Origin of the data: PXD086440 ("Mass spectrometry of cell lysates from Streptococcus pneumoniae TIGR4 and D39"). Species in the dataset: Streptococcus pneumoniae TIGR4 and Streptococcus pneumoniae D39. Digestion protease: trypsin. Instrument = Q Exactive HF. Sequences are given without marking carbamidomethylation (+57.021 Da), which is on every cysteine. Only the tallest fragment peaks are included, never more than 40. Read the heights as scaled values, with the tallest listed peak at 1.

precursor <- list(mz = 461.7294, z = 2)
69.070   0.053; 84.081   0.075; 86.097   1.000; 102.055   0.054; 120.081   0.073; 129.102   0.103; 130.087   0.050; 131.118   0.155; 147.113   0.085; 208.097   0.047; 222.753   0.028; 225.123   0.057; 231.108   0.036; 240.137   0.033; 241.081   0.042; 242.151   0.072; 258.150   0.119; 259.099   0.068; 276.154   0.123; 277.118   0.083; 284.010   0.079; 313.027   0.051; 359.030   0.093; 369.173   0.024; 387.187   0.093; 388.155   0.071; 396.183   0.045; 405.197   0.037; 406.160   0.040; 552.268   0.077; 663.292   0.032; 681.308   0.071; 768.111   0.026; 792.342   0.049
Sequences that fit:
#1 IQEFEEK [near certain, 99%]
PTMs: none
Calculated mass: 921.4444 Da
Error: -0.1 ppm
Intensity explained: 74%
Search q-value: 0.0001
From protein: Phosphoglucomutase (pgm, A0A0H2ZN08)
Neutral mass: 921.444 Da
Order not shown by the fragments: I1-Q2
Annotated peaks: Imm-K-17 at 84.081 | Imm-L/I at 86.097 | Imm-E at 102.055 | Imm-F at 120.081 | y1-18 at 129.102 | y1-17 at 130.087 | y1 at 147.113 | b2-17 at 225.123 | b2 at 242.151 | y2-18 at 258.150 | y2 at 276.154 | internal-EF at 277.118 | y3-18 at 387.187 | y6-18^2+ at 396.183 | y3 at 405.197 | internal-EFE at 406.160 | y4 at 552.268 | y5-18 at 663.292 | y5 at 681.308 | y6-17 at 792.342